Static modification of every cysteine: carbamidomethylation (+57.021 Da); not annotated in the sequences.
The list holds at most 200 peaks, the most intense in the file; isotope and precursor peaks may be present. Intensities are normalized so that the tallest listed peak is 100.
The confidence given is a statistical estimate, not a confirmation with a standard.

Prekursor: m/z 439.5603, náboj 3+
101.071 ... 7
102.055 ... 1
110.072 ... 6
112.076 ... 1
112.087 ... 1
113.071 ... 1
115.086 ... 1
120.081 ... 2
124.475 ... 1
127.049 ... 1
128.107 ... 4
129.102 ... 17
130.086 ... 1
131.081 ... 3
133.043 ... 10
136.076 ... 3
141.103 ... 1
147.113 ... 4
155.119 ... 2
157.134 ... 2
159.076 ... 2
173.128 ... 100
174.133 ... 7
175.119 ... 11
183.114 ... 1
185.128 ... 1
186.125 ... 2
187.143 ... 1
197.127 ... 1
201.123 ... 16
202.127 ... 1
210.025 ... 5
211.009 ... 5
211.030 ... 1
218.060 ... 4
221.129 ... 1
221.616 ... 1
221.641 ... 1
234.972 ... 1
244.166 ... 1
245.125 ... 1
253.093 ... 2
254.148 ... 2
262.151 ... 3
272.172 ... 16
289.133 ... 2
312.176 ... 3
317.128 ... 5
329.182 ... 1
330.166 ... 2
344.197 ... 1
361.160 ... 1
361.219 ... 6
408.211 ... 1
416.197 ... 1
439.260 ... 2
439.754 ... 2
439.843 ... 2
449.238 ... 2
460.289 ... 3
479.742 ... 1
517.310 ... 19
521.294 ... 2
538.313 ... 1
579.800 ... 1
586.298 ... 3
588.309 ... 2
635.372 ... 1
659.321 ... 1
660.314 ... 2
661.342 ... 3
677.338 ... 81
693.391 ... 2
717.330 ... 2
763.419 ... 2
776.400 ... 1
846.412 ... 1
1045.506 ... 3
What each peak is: [(175.119, "y1"), (312.176, "y2"), (449.238, "y3"), (586.298, "y4"), (717.330, "y5"), (479.742, "y7 2+"), (1045.506, "y8"), (579.800, "y9 2+"), (159.076, "b2"), (254.148, "b3-H2O"), (131.081, "a2"), (244.166, "a3"), (101.071, "imm. Q"), (110.072, "imm. H"), (112.087, "imm. R-NH3")]
Putative peptide: ASLSLQMHHHR
Assignment confidence: fairly high, 90%
Runners-up: n/a
Modified residues: none | Elemental formula: C55H89N21O15S | Calculated mass: 1315.6568 Da | Explained intensity: 12% | Bonds covered: 8 of 10 | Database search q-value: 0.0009 | Neutral mass: 1315.659 Da

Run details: Proteins were cut into peptides with trypsin. MS used: Orbitrap Fusion. Charge deconvolution was applied to those fragments whose charge was readable.